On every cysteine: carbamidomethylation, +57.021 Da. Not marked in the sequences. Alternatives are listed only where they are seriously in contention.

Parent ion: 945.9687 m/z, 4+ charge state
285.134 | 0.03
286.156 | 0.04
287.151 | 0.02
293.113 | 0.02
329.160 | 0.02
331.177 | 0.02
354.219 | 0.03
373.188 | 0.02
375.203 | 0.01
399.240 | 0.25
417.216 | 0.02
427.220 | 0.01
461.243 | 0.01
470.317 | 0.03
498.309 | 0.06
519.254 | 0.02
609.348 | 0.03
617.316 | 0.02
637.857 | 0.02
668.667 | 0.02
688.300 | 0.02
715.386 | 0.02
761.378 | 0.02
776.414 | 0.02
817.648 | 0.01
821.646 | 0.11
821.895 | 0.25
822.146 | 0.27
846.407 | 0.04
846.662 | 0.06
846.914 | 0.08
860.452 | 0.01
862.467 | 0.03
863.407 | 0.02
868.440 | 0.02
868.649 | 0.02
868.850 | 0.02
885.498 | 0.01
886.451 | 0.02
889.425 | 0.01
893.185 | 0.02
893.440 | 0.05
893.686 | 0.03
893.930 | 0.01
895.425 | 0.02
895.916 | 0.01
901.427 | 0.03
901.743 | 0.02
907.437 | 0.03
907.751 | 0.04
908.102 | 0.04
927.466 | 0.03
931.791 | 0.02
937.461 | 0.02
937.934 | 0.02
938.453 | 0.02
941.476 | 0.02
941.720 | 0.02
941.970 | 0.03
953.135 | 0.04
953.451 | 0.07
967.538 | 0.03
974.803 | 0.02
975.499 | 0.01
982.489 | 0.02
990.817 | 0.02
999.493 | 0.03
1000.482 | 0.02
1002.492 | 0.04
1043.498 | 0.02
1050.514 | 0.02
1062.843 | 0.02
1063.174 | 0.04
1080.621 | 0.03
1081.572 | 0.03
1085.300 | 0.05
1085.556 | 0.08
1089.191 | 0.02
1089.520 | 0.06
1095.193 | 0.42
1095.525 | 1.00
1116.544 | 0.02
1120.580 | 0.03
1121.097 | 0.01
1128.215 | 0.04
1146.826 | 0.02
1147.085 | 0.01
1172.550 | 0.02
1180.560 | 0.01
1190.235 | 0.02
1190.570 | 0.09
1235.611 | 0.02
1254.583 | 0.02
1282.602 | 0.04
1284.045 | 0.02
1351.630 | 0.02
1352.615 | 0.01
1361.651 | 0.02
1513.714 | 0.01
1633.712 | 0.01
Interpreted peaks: no assignments
Possible sequences: none found
Observed mass: 3779.846 Da

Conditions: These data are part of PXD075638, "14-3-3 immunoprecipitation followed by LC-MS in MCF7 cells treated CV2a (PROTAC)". The biological material was derived from Homo sapiens. Experimental condition: strain: MCF7; material: cells; extract: pan-14-3-3 immunoprecipitation. The protease here was trypsin. Fragmentation was carried out by HCD, with Orbitrap Exploris 480 as the instrument.